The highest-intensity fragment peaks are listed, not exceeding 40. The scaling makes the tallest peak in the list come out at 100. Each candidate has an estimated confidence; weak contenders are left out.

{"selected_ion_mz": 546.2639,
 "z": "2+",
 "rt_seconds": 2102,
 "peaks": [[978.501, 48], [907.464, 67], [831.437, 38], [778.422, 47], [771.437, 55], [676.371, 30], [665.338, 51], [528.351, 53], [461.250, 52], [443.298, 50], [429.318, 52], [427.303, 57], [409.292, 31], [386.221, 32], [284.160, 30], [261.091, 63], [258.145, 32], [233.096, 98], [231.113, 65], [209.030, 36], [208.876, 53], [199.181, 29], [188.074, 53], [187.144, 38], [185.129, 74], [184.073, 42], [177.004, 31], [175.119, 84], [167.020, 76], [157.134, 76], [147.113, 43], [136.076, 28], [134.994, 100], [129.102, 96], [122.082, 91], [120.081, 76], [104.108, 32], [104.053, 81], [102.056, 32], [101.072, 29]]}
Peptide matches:
  MEAEGIWQK [90%]
Monoisotopic mass: 1090.5117 Da
Precursor mass error: +1.4 ppm
Explained intensity: 26%
Cleavages seen: 3 of 8
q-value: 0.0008
Precursor neutral mass: 1090.513 Da
Residues whose order the peaks leave open: M1-E2, A3-I6, W7-Q8
Matched peaks: imm. Q = 101.072 | imm. E = 102.056 | imm. M = 104.053 | y1-H2O = 129.102 | y1 = 147.113 | a2 = 233.096 | y2-NH3 = 258.145 | b2 = 261.091 | y3 = 461.250 | y7 = 831.437

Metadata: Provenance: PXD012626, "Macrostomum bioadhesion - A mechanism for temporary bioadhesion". Sample: Macrostomum lignano. Conditions of this sample: strain: DV1. The proteins underwent trypsin digestion. Acquired on Q Exactive with HCD.